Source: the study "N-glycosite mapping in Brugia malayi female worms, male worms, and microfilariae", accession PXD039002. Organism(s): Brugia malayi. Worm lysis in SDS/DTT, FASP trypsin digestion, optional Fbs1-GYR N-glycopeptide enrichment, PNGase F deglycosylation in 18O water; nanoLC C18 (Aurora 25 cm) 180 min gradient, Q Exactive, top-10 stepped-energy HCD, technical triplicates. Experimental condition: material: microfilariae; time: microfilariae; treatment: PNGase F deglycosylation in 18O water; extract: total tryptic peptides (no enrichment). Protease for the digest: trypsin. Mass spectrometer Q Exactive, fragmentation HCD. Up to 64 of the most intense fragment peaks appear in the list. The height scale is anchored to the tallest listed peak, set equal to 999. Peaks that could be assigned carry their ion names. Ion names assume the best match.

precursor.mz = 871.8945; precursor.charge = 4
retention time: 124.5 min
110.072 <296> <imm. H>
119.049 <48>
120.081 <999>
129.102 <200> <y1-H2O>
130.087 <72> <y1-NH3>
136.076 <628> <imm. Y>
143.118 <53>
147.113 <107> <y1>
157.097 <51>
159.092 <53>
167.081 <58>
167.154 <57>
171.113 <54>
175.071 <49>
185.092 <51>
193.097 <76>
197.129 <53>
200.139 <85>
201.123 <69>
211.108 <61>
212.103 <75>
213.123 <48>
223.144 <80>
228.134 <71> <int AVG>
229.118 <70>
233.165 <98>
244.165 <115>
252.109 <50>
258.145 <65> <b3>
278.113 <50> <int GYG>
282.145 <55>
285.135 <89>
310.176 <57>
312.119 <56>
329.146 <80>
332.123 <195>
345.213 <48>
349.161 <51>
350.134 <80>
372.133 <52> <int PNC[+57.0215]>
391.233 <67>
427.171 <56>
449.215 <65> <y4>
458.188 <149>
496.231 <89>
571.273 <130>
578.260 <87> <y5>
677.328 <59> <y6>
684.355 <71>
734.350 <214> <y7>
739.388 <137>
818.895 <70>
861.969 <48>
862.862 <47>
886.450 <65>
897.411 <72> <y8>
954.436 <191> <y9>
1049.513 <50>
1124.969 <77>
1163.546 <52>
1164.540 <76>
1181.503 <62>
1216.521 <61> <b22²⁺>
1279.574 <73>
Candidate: SGIYNDPNC[+57.0215]PSDEDYVNHAVLAVGYGVENGMK 0.90
Chemical formula: C149H222N40O53S2; Monoisotopic mass: 3483.5347 Da; Precursor error: +4.1 ppm; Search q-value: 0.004; Neutral mass: 3483.549 Da